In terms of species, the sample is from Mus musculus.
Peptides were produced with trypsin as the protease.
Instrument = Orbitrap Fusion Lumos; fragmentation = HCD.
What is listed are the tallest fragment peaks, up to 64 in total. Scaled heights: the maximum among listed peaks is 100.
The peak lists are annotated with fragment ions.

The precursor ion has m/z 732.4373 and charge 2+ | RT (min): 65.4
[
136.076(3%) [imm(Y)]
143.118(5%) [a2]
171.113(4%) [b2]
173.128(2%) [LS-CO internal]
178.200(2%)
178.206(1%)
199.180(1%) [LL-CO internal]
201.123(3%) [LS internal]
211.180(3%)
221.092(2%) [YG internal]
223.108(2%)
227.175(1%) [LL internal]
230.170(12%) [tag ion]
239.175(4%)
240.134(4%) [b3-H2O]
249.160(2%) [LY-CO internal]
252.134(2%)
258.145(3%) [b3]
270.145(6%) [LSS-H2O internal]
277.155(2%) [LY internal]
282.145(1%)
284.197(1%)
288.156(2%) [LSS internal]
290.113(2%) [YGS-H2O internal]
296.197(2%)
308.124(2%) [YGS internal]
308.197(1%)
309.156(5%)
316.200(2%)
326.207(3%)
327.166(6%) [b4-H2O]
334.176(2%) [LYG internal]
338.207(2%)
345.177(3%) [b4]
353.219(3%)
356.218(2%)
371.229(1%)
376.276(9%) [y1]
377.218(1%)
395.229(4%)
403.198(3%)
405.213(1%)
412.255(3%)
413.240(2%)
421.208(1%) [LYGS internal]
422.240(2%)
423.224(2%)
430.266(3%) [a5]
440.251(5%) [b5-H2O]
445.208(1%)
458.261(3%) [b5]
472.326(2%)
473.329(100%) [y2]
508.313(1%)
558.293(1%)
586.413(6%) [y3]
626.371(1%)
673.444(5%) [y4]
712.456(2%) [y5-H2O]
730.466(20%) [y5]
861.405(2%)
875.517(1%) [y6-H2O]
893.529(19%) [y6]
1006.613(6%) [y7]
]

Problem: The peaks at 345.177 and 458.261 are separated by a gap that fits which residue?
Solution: The spacing comes out at 113.084. That corresponds to leucine or isoleucine (L/I), residue mass 113.084.

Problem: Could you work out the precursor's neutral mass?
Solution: Take the m/z, subtract 1.00728, multiply what remains by 2, and you get 1462.860 Da.

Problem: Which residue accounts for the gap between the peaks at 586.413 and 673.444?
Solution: With a residue mass of 87.032, serine (S) matches the gap of 87.031.

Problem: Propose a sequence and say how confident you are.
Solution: GLSSLLYGSIPK[+229.1629]
ID confidence: confident, 99%

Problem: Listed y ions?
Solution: y1, y2, y3, y4, y5, y6 and y7.

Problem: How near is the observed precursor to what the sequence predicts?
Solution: theoretical_mz=732.4372; error=+0.2 ppm.